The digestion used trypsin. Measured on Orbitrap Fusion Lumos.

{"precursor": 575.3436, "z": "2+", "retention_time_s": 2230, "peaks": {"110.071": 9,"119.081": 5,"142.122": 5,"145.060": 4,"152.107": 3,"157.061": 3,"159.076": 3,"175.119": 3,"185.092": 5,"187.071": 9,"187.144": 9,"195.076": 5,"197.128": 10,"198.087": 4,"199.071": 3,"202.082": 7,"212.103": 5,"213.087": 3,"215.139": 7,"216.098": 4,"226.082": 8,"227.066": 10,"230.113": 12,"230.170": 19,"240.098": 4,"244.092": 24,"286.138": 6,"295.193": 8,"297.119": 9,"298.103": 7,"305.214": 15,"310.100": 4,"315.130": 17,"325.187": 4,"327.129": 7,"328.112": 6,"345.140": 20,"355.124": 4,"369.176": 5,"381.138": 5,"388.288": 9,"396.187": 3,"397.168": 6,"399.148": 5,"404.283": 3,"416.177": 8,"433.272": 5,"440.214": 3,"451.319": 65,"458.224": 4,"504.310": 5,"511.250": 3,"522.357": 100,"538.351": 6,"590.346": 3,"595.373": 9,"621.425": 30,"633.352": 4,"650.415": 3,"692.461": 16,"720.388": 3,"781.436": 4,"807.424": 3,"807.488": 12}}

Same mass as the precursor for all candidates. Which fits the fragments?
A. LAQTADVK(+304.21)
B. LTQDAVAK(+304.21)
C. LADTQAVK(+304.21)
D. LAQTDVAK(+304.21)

B. Matched b and y ions per candidate: 1 for A, 7 for B, 2 for C and 3 for D.

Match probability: 0.99
Peak identities:
internal-DA-CO: 159.076
internal-DA: 187.071
a(2): 187.144
b(2)-H2O: 197.128
internal-TQ-H2O: 212.103
b(2): 215.139
internal-QD-CO: 216.098
internal-TQ: 230.113
internal-QD: 244.092
internal-DAV: 286.138
tag ion: 305.214
internal-QDA: 315.130
b(3)-H2O: 325.187
internal-TQD-H2O: 327.129
internal-TQD: 345.140
internal-TQDA: 416.177
b(4)-H2O: 440.214
y(1): 451.319
b(4): 458.224
b(5)-H2O: 511.250
y(2): 522.357
y(3): 621.425
y(4): 692.461
y(5): 807.488